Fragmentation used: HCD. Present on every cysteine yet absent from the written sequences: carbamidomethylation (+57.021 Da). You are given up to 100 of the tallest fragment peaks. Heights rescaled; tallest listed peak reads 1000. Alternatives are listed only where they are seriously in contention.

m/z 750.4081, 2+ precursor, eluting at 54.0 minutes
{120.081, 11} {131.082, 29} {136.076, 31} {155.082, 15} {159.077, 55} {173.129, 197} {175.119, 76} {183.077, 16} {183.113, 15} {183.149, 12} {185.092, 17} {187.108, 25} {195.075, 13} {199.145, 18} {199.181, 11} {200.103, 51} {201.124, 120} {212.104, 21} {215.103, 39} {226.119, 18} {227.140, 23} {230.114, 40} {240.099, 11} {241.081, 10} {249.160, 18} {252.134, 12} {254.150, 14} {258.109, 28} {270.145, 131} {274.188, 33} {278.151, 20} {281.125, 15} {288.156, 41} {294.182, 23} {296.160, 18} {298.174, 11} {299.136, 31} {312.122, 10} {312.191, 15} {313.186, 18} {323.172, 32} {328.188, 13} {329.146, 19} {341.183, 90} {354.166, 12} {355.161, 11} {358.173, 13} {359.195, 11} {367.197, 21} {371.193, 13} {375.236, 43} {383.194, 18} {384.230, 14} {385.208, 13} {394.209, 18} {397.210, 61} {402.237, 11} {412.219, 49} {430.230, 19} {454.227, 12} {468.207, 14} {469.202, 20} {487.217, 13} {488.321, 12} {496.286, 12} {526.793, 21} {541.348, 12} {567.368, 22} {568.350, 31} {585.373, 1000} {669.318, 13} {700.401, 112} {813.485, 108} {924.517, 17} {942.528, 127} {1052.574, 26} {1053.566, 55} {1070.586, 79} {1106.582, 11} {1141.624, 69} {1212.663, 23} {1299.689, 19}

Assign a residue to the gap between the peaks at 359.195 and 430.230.
They sit 71.035 apart, and that matches alanine (A) (residue mass 71.037).

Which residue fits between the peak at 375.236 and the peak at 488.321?
The distance between the peaks is 113.085, which fits the residue mass of leucine or isoleucine (L/I), 113.084.

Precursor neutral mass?
Applying (m/z − 1.00728) × 2 yields 1498.802 Da.

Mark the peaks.
int(SA-CO)	131.082
int(SA)	159.077
a2	173.129
y1	175.119
b2-H2O	183.113
int(AQ)	200.103
b2	201.124
int(SAA-H2O)	212.104
int(SAA)	230.114
int(QE-H2O)	240.099
int(QE)	258.109
b3-H2O	270.145
y2	274.188
b3	288.156
int(PLT-H2O)	294.182
int(PLT)	312.191
int(AQE)	329.146
b4-H2O	341.183
int(SAAQ)	358.173
b4	359.195
int(QEL)	371.193
y3	375.236
a5	402.237
b5-H2O	412.219
b5	430.230
y4	488.321
y9-H2O++	526.793
y5-H2O	567.368
y5-NH3	568.350
y5	585.373
b7-H2O	669.318
y6	700.401
y7	813.485
y8-H2O	924.517
y8	942.528
y9-H2O	1052.574
y9-NH3	1053.566
y9	1070.586
y10	1141.624
y11	1212.663
y12	1299.689

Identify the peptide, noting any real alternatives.
SLSAAQELDPLTVR, near certain

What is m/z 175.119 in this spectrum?
At m/z 175.119 the ion is y1, which denotes the last residue (R), charge 1+.